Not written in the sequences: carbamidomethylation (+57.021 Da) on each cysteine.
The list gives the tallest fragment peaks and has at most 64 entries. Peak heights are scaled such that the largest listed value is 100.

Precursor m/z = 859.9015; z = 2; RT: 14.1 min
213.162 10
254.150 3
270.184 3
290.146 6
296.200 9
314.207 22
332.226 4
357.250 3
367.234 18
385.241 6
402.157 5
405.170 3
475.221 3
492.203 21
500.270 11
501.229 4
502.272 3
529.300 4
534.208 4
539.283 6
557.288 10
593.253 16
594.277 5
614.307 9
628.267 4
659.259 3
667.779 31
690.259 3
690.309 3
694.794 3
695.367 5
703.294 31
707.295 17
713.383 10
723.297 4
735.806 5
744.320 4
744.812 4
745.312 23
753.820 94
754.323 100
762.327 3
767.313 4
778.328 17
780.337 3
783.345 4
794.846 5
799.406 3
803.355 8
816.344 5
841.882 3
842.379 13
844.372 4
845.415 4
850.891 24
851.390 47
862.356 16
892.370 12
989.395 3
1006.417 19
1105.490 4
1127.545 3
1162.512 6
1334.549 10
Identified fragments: y2 = 290.146, y3 = 405.170, y4 = 492.203, y5 = 593.253, y6 = 707.295, y7 = 778.328, y8 = 892.370, y9 = 1006.417, y10 = 1105.490, y11 = 1162.512, y13 = 1334.549, y13^2 = 667.779, y14^2 = 703.294, y15^2 = 753.820, y16^2 = 803.355, b2 = 213.162, b3 = 314.207, b4 = 385.241, b5 = 500.270, b6 = 557.288, b7 = 614.307, b8 = 713.383, y6-NH3 = 690.259, y9-NH3 = 989.395, y13-NH3^2 = 659.259, y14-NH3^2 = 694.794, y15-H2O^2 = 744.812, y15-NH3^2 = 745.312, y16-NH3^2 = 794.846, b3-H2O = 296.200, b4-H2O = 367.234, b6-H2O = 539.283, b8-H2O = 695.367, a4 = 357.250, a6 = 529.300, p-H2O^2 = 850.891, p-NH3^2 = 851.390, y15^2 M+1 = 754.323
Peptide matches:
1. IVTAN(deam)GGVNNANTSDDR (99%)
Mods: deamidation on N5; Calculated monoisotopic mass: 1717.7867 Da; Precursor error: +1.0 ppm; Matched intensity: 84%; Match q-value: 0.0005; Measured neutral mass: 1717.788 Da; Residues whose order the peaks leave open: D16-R17

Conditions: Source organism: Flavobacterium sp. F52. The sample: strain: DSM2064 (UW101); material: whole cells; medium: minimal A medium with xyloglucan. Protein cleavage by trypsin. Mass spectrometer used: Orbitrap Fusion.